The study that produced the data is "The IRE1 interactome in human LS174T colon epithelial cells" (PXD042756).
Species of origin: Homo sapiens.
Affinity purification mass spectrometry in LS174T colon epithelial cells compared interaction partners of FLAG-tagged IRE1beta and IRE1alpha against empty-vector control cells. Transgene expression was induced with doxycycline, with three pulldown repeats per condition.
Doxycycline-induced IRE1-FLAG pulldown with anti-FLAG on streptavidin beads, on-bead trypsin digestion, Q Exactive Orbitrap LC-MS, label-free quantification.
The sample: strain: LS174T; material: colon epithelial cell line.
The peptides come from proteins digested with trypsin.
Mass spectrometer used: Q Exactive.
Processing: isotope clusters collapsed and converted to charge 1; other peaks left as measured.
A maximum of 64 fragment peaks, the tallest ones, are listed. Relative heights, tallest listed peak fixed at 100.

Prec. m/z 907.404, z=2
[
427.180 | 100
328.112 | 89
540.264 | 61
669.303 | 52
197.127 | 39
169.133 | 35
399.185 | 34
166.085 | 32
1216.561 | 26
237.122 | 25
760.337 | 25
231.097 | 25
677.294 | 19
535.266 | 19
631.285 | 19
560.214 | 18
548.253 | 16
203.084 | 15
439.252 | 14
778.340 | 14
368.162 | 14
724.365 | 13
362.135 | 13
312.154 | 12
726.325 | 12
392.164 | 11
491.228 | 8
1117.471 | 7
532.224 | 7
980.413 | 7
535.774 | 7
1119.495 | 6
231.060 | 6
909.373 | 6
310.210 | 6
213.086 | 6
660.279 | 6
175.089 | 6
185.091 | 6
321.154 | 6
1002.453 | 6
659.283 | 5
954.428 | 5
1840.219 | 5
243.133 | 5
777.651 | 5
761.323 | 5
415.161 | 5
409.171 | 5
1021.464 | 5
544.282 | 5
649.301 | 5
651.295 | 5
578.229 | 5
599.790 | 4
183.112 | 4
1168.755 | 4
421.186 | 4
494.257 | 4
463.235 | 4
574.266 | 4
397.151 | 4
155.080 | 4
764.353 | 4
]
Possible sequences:
  DDPVIEGPMYVTEMAF (almost certain, 99%)
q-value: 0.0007 | Termini: one end was not made by the enzyme | Order not fixed by the main ion series: P8-M9, T12-E13
Annotation: 155.08 = int(GP), 166.09 = y1, 169.13 = int(PV-CO), 175.09 = int(MA-CO), 185.09 = int(DP-CO), 197.13 = int(PV), 203.08 = int(MA), 213.09 = int(DP), 231.06 = b2, 231.10 = int(TE), 237.12 = y2, 243.13 = int(IE), 310.21 = int(PVI), 312.15 = int(DPV), 328.11 = b3, 362.14 = int(TEM), 368.16 = y3, 392.16 = int(PMY), 399.19 = a4, 409.17 = b4-H2O, 415.16 = int(EGPM), 427.18 = b4, 439.25 = int(PVIE), 491.23 = int(PMYV), 540.26 = b5, 651.30 = b6-H2O, 669.30 = b6, 726.33 = b7, 954.43 = b9, 1117.47 = b10, 1216.56 = b11